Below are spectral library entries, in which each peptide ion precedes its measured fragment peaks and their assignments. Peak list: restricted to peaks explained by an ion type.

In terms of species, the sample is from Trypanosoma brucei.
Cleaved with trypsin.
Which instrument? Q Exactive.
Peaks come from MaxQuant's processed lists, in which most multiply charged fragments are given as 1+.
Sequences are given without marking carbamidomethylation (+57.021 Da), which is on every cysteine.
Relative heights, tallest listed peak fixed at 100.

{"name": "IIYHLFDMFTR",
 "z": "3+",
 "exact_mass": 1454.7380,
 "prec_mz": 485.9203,
 "mz": [104.053,110.072,120.081,136.076,158.093,175.119,199.181,223.156,227.176,251.150,259.140,273.135,276.168,301.130,394.142,414.214,423.235,499.301,527.296,554.276,669.304,816.372,929.458,1048.511,1066.516,1229.586],
 "intensity": [14.1,46.0,71.2,20.0,5.4,26.0,40.7,10.5,8.1,17.6,4.6,12.7,9.3,64.6,3.2,46.2,21.3,3.7,10.0,38.8,25.9,80.5,100.0,4.0,68.4,10.5],
 "label": ["M immonium","H immonium","F immonium","Y immonium","y1-NH3","y1","a2","int HL-CO","b2","int HL","y2-NH3","int YH-CO","y2","int YH","int FDM","int IYH","y3","a4","b4","y4","y5","y6","y7","y8-H2O","y8","y9"]}
Estimated confidence: 99%